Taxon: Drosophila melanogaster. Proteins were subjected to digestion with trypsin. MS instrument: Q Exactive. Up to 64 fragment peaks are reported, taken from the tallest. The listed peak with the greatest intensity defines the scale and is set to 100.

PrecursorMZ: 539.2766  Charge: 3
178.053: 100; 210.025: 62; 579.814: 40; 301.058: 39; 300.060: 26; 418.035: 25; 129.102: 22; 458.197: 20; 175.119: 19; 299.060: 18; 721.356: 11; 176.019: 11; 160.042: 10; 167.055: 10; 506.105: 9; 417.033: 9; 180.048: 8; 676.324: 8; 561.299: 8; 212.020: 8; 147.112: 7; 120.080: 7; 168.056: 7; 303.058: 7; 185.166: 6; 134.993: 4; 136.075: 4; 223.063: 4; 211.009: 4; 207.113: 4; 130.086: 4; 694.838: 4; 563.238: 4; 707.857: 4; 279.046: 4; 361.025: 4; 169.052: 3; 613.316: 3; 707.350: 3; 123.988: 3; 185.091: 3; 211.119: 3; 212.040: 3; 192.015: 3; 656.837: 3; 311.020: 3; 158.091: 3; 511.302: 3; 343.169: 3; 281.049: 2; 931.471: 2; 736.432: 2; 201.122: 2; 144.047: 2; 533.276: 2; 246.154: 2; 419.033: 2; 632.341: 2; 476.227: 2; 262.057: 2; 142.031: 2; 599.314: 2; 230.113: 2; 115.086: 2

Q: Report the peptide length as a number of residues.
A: 14 residues.

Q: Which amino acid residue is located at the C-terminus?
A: The residue is arginine (R).

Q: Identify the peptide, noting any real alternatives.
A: ARDDAREQLGISER
Confidence: 0.99

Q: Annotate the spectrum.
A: y1-NH3 = 158.09, y1 = 175.12, b2-NH3 = 211.12, b3 = 343.17, b4 = 458.20, prec-H2O³⁺ = 533.28, y5 = 561.30, y10²⁺ = 579.81, b11²⁺ = 613.32, b12²⁺ = 656.84, y12²⁺ = 694.84, b13²⁺ = 721.36, y8 = 931.47

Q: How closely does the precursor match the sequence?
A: Computed m/z 539.2764, giving +0.4 ppm error.